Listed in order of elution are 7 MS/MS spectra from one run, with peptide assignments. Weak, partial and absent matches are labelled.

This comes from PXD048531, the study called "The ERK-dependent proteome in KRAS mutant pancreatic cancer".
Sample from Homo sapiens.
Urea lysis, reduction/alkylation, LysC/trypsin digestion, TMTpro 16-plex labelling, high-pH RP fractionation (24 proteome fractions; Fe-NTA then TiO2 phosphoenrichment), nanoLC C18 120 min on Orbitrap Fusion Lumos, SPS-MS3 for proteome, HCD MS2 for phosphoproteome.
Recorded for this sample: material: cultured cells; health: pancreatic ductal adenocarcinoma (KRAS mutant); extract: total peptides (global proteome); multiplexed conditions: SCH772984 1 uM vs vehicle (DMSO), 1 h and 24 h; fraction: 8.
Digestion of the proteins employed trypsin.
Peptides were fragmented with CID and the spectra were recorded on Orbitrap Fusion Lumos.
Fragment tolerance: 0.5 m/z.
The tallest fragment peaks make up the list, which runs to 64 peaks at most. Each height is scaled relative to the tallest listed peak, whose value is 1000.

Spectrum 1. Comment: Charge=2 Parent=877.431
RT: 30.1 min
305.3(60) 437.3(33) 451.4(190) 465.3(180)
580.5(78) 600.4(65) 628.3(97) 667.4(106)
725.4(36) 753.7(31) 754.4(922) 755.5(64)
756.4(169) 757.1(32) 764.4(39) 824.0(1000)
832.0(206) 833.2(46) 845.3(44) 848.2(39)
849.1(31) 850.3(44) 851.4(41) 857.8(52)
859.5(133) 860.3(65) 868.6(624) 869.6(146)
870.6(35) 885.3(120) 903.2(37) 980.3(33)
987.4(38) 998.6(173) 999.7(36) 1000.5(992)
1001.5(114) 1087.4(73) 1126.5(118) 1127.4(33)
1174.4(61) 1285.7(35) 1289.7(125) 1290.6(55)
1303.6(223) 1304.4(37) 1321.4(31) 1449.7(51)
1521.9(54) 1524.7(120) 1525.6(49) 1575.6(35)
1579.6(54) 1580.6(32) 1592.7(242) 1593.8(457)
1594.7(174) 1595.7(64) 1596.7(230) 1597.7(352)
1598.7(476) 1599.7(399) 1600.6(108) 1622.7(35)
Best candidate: [TMTpro]-C[Carbamidomethyl]YQEDSSEK[TMTpro]
Confidence: 99%
Intensity explained: 48%
Cleavages seen: 8 of 8
Stretches of unproven order: none
Peak assignments: 437.3 a1; 451.4 y1; 465.3 b1; 580.5 y2; 600.4 a2; 628.3 b2; 667.4 y3; 754.4 y4; 755.5 y4 13C; 756.4 b3; 868.6 parent-H2O²⁺; 885.3 b4; 998.6 y6; 999.7 y6 13C; 1000.5 b5; 1001.5 b5 13C; 1087.4 b6; 1126.5 y7; 1127.4 y7 13C; 1174.4 b7; 1285.7 b8-H2O; 1289.7 y8; 1290.6 y8 13C; 1303.6 b8; 1304.4 b8 13C

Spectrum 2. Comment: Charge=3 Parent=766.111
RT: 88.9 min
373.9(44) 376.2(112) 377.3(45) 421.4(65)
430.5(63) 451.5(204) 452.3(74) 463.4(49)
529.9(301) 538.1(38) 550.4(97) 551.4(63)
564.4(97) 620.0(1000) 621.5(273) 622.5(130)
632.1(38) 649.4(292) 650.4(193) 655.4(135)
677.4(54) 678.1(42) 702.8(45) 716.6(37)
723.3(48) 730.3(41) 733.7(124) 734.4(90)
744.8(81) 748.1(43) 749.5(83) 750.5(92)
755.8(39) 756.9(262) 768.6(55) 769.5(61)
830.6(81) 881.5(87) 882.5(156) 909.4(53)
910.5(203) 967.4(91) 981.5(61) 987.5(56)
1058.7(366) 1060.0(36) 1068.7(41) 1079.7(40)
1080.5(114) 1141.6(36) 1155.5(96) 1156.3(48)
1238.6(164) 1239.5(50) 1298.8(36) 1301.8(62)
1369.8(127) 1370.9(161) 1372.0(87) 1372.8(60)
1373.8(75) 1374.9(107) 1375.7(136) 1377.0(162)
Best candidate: [TMTpro]-VIQTLQAPPDVAPTSVTVR
Confidence: 60%
Peak assignments: 376.2 a1; 529.9 b7²⁺; 620.0 y12²⁺; 655.4 y13²⁺; 734.4 b11²⁺; 769.5 b12²⁺; 830.6 y8; 881.5 y17-H2O²⁺; 987.5 b6; 1058.7 b7; 1141.6 y11; 1155.5 b8; 1156.3 b8 13C; 1238.6 y12; 1239.5 y12 13C

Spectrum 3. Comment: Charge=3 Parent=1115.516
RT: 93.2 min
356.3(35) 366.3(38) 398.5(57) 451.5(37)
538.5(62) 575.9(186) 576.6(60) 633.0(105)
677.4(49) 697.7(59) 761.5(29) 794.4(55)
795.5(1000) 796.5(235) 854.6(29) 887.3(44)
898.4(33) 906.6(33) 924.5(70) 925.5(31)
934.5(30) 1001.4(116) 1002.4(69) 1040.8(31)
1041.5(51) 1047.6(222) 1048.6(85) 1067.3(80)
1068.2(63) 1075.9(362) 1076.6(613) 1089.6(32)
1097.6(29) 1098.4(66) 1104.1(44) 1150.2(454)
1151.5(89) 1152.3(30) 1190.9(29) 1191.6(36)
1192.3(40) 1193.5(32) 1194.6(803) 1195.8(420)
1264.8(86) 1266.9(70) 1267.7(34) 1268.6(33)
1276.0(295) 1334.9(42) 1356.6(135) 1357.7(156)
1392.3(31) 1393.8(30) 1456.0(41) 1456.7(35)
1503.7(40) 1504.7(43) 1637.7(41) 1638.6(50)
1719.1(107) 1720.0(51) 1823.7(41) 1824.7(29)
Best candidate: [TMTpro]-EEGGPC[Carbamidomethyl]LFPGSDSWQENPEEPC[Carbamidomethyl]SK[TMTpro]
Confidence: 99%
Intensity explained: 54%
Cleavages seen: 12 of 23
Stretches of unproven order: E1-G4, P5-C6, P9-S13, P18-E19, P21-C22, S23-K24
Peak assignments: 398.5 y4²⁺; 538.5 y2; 575.9 y7²⁺; 633.0 y8²⁺; 677.4 b4; 761.5 y10²⁺; 795.5 y4; 796.5 y4 13C; 854.6 y11²⁺; 924.5 y5; 925.5 y5 13C; 934.5 b6; 1047.6 b7; 1048.6 b7 13C; 1067.3 y16-H2O²⁺ or y16-NH3²⁺; 1075.9 y16²⁺; 1194.6 b8; 1264.8 y8; 1276.0 b20²⁺; 1334.9 y20²⁺; 1393.8 y9; 1503.7 y10-H2O; 1504.7 y10-NH3; 1637.7 b13; 1638.6 b13 13C

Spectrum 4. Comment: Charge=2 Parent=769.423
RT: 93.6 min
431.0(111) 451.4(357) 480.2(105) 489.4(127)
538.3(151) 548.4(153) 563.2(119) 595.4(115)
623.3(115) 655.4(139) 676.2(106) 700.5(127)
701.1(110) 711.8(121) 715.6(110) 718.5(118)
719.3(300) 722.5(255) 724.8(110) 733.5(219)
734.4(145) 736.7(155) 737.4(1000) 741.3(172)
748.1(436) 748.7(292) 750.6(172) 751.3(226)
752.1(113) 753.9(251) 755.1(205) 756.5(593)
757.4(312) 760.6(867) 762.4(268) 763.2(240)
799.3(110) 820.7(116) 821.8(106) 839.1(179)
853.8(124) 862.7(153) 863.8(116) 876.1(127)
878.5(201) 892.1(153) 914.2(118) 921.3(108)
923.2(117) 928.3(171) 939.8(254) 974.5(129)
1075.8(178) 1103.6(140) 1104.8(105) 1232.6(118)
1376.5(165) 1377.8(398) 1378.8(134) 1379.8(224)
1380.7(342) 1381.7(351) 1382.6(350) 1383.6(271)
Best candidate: [TMTpro]-RSQWIWAMR
Confidence: 90%
Intensity explained: 11%
Cleavages seen: 3 of 8
Stretches of unproven order: R1-S2, Q3-I5, W6-A7, M8-R9
Peak assignments: 548.4 b2; 563.2 y4; 676.2 y5 or b3; 760.6 parent-H2O²⁺; 862.7 b4 or y6; 1232.6 b7

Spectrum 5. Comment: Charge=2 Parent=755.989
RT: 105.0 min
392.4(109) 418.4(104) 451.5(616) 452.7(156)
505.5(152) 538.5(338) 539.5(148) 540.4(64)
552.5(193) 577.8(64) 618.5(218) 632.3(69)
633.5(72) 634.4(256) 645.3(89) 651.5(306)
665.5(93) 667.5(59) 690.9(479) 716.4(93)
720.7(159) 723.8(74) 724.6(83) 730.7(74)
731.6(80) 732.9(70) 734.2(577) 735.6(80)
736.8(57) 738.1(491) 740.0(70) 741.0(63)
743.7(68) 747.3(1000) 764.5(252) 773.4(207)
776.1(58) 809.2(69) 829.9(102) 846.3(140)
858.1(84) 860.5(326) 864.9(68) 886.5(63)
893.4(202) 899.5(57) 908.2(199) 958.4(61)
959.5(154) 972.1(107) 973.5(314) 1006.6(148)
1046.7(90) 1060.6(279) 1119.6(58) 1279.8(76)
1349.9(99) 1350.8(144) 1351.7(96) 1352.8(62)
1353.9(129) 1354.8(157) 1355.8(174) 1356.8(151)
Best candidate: [TMTpro]-SILEILSK[TMTpro]
Confidence: 99%
Intensity explained: 45%
Cleavages seen: 7 of 7
Stretches of unproven order: none
Peak assignments: 392.4 b1; 451.5 y1; 505.5 b2; 538.5 y2; 539.5 y2 13C; 618.5 b3; 633.5 y3-H2O; 634.4 y3-NH3; 651.5 y3; 747.3 parent-H2O²⁺; 764.5 y4; 860.5 b5; 893.4 y5; 973.5 b6; 1006.6 y6; 1060.6 b7; 1119.6 y7

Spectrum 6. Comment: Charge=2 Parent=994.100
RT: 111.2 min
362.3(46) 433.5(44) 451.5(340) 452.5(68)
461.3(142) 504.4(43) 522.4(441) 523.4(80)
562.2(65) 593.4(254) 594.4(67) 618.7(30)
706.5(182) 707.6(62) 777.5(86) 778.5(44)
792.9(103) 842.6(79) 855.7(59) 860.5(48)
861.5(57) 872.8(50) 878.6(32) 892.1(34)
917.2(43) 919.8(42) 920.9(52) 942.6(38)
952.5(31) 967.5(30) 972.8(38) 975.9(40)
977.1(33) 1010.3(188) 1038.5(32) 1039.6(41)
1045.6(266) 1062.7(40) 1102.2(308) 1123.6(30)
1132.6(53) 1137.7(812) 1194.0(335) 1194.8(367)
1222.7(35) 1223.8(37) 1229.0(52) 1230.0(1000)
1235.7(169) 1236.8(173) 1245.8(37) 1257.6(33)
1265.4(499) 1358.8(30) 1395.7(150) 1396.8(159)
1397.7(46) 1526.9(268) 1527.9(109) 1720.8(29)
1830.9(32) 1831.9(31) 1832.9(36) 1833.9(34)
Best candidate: [TMTpro]-GVPALLSPELLYALAR
Confidence: 90%
Intensity explained: 20%
Cleavages seen: 9 of 15
Stretches of unproven order: P3-A4, E9-L10, Y12-R16
Peak assignments: 362.3 b1; 461.3 b2; 593.4 y5; 594.4 y5 13C; 706.5 y6; 707.6 y6 13C; 855.7 b6; 942.6 b7; 1039.6 b8; 1045.6 y9; 1132.6 y10; 1245.8 y11; 1358.8 y12; 1526.9 y14; 1527.9 y14 13C

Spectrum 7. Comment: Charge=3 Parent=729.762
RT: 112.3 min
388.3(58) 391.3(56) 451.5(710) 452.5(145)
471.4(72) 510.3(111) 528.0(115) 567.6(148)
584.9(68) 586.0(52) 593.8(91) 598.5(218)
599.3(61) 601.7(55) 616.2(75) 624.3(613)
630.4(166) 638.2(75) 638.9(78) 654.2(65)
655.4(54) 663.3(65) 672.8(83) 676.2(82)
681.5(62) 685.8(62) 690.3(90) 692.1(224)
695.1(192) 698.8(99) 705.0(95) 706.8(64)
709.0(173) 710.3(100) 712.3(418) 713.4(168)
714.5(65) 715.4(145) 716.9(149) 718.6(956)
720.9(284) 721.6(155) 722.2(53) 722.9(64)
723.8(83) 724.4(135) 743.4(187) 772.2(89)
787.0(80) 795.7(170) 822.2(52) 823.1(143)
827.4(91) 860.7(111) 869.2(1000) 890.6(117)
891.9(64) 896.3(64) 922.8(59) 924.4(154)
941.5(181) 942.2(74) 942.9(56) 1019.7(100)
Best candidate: [TMTpro]-LLVIFENINDNFK[TMTpro]
Confidence: 99%
Intensity explained: 51%
Cleavages seen: 10 of 12
Stretches of unproven order: L1-V3
Peak assignments: 451.5 y1; 452.5 y1 13C; 471.4 y5²⁺; 510.3 b6²⁺; 528.0 y6²⁺; 567.6 b7²⁺; 584.9 y7²⁺; 598.5 y2; 624.3 b8²⁺; 630.4 b3; 712.3 y3; 713.4 y3 13C; 722.9 y9²⁺; 723.8 parent-H2O³⁺; 743.4 b4; 795.7 b11²⁺; 827.4 y4; 869.2 b12²⁺; 890.6 b5; 924.4 y5-NH3; 941.5 y5; 1019.7 b6